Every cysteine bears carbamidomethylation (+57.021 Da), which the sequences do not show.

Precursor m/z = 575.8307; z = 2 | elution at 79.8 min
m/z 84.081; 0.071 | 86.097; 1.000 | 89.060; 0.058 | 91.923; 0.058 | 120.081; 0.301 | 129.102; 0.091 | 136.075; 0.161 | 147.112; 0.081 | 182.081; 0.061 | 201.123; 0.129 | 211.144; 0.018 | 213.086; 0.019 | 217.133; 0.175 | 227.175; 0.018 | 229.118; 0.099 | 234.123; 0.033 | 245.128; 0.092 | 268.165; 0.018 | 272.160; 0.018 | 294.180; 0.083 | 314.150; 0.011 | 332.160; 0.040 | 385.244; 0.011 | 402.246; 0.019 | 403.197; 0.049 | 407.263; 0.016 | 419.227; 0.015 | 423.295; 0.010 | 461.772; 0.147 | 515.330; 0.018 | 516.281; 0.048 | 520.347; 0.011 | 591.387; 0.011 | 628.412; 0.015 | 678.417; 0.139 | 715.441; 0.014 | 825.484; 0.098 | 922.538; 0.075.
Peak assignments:
84.081 imm. K-NH3
86.097 imm. L/I
120.081 imm. F
129.102 y1-H2O
147.112 y1
201.123 a2
213.086 int DP
217.133 int PF-CO
227.175 int LI
229.118 b2
245.128 int PF
272.160 int SAL
294.180 y2
314.150 int PFS-H2O
332.160 int PFS
385.244 int SALI
403.197 int PFSA
407.263 y3
419.227 int FSAL
461.772 y8(2+)
516.281 int PFSAL
520.347 y4
591.387 y5
678.417 y6
825.484 y7
922.538 y8
Possible sequences:
1. IDPFSALIFK (prob. 99%)
Chemical formula: C57H87N11O14; Error: +3.0 ppm; Intensity explained: 86%; Bonds covered: 8 of 9; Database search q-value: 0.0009; Neutral mass: 1149.647 Da

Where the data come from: The sample was digested using trypsin. The mass spectrometer used for acquisition was Q Exactive HF.